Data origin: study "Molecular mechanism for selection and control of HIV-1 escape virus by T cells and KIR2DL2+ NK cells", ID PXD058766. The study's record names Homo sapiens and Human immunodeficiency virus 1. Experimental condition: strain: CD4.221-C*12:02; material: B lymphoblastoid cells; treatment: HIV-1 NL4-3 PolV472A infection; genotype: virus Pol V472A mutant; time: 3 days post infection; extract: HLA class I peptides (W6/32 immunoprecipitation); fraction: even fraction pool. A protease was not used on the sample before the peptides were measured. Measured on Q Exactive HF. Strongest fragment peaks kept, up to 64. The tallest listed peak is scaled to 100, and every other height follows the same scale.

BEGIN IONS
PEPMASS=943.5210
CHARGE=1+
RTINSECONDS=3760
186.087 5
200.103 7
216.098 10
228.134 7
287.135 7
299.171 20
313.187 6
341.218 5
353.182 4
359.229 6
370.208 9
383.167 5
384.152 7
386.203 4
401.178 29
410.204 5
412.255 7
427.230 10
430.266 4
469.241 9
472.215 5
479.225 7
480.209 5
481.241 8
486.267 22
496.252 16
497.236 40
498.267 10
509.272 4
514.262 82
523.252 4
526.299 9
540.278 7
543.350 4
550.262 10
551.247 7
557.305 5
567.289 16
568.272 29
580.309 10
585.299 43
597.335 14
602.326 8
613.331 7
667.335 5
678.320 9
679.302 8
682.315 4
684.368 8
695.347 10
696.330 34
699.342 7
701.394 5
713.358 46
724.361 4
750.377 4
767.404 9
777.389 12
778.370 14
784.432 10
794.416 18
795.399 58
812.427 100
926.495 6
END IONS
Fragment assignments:
m/z 812.427: b8
m/z 514.262: b5
m/z 795.399: b8-NH3
m/z 713.358: b7
m/z 585.299: b6
m/z 497.236: b5-NH3
m/z 696.330: b7-NH3
m/z 401.178: b4
m/z 568.272: b6-NH3
m/z 486.267: a5
m/z 299.171: int ANI
m/z 794.416: b8-H2O
m/z 567.289: b6-H2O
m/z 496.252: b5-H2O
m/z 784.432: a8
m/z 216.098: b2
m/z 427.230: int QANI
m/z 695.347: b7-H2O
m/z 370.208: int ANIA
m/z 200.103: int QA
m/z 384.152: b4-NH3
m/z 228.134: int NI
m/z 287.135: b3
m/z 412.255: y4-H2O
m/z 359.229: y3
m/z 313.187: int IAQ
m/z 926.495: precursor-NH3
m/z 341.218: y3-H2O
m/z 557.305: a6
m/z 383.167: b4-H2O
m/z 186.087: int AN
m/z 430.266: y4
m/z 543.350: y5
Best hit: SQANIAQVL, probability 99%
Mods: none; Calculated mass: 942.5134 Da; Share of listed intensity explained: 75%; Backbone bonds with an ion: 7 of 8; Neutral mass: 942.514 Da